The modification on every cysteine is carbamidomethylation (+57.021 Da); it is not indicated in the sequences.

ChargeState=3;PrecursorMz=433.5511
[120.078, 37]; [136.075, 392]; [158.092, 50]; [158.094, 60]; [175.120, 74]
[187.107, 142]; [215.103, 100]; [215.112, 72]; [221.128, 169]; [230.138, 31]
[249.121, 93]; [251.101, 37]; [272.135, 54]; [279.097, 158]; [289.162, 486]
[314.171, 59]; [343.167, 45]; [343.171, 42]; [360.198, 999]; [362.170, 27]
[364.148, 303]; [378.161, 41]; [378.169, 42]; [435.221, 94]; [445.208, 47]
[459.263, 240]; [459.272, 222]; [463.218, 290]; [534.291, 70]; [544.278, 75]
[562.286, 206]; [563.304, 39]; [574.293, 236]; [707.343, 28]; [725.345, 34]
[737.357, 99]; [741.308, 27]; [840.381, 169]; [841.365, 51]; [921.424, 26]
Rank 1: TFDVVYDVAGGR - confident, 99%
Modifications: none; Molecular formula: C58H87N15O19; Error: +0.9 ppm; Cleavages seen: 9 of 11; Order not fixed by the main ion series: T1-F2
Interpreted peaks: {"y1": 175.120, "y3": 289.162, "y4": 360.198, "y5": 459.272, "y5++": 230.138, "y6": 574.293, "y7": 737.357, "b2": 249.121, "b3": 364.148, "b4": 463.218, "b5": 562.286, "b6": 725.345, "b7": 840.381, "y1-NH3": 158.092, "y2-NH3": 215.112, "y3-NH3": 272.135, "y4-NH3": 343.171, "b4-H2O": 445.208, "b5-H2O": 544.278, "b6-H2O": 707.343, "b8-H2O": 921.424, "a2": 221.128, "a4": 435.221, "a5": 534.291, "int(DV-CO)": 187.107, "int(DV)": 215.103, "int(YD-CO)": 251.101, "int(YD)": 279.097, "int(DVV)": 314.171, "int(FDV)": 362.170, "int(VYD)": 378.169, "imm. F": 120.078, "imm. Y": 136.075}

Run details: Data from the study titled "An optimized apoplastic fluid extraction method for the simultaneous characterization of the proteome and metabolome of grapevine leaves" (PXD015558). Source organism: Vitis vinifera. The study optimises a vacuum-infiltration-centrifugation method to extract apoplastic fluid from grapevine leaves for simultaneous proteome and metabolome profiling. Two cultivars, Trincadeira and Regent, were sampled from clonal plants. Proteins were fractionated by 1D gel and digested in-gel. Sample conditions: material: leaf apoplastic fluid; extract: apoplastic proteins, methanol/ammonium acetate precipitated, in-gel trypsin digest. Digestion enzyme: trypsin. Recorded on TripleTOF 6600.